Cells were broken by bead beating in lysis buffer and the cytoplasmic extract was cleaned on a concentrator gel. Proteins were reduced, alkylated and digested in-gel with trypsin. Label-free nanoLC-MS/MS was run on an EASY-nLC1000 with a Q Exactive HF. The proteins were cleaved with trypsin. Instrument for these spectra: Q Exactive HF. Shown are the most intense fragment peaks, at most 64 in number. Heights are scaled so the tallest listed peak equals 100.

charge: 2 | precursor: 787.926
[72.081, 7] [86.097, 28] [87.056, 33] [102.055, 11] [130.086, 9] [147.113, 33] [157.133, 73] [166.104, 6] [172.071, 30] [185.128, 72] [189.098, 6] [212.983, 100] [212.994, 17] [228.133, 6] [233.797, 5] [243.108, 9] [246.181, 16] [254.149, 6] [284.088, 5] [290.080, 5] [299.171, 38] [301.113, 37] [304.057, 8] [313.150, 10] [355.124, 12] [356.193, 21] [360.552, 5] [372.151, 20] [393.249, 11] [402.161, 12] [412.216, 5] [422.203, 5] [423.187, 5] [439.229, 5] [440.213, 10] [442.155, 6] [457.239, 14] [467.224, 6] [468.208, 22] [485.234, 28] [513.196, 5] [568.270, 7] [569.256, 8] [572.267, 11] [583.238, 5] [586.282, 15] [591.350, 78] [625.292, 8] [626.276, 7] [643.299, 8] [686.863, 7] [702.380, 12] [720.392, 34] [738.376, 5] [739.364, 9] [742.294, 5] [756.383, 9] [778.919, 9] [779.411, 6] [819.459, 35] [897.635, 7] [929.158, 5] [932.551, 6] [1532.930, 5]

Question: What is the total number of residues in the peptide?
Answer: It has 15 residues.

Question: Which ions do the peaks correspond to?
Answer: 147.113 -> y1; 246.181 -> y2; 393.249 -> y3; 591.350 -> y5; 720.392 -> y6; 819.459 -> y7; 932.551 -> y8; 185.128 -> b2; 299.171 -> b3; 356.193 -> b4; 485.234 -> b5; 586.282 -> b6; 643.299 -> b7; 756.383 -> b8; 130.086 -> y1-NH3; 702.380 -> y6-H2O; 686.863 -> y13-H2O 2+; 467.224 -> b5-H2O; 468.208 -> b5-NH3; 568.270 -> b6-H2O; 569.256 -> b6-NH3; 625.292 -> b7-H2O; 626.276 -> b7-NH3; 738.376 -> b8-H2O; 739.364 -> b8-NH3; 157.133 -> a2; 457.239 -> a5; 778.919 -> precursor-H2O 2+; 779.411 -> precursor-NH3 2+; 172.071 -> internal NG; 228.133 -> internal LN; 301.113 -> internal NGE; 402.161 -> internal NGET; 72.081 -> imm(V); 86.097 -> imm(L/I); 87.056 -> imm(N); 102.055 -> imm(E)

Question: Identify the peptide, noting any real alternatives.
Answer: ALNGETGIVEPTFVK (99%)

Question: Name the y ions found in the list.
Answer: y1, y2, y3, y5, y6, y7 and y8.